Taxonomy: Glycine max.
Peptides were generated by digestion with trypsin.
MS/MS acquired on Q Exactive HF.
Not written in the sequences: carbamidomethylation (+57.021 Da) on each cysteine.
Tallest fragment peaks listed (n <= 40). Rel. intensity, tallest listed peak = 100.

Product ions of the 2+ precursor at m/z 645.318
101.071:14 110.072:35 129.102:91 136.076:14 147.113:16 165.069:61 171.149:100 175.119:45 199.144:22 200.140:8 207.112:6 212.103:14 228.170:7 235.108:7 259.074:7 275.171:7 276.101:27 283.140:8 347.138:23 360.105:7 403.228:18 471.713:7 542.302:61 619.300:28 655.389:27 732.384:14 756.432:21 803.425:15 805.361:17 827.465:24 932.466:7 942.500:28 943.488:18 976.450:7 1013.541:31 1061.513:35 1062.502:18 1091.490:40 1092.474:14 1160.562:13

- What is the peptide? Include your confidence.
  VVDEDLSEQGAK (high)

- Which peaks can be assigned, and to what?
  * 147.113 = y1
* 275.171 = y3
* 403.228 = y4
* 619.300 = y6
* 732.384 = y7
* 976.450 = y9
* 1091.490 = y10
* 199.144 = b2
* 129.102 = y1-H2O
* 200.140 = y2-H2O
* 171.149 = a2
* 360.105 = int(DED)
* 101.071 = immonium Q
Likely co-fragmented peptide: M[+15.9949]QADATLPAAQR (2+), giving y1 175.119, b2 276.101, b3 347.138, y5 542.302, y6 655.389, y7 756.432, y8 827.465, y9 942.500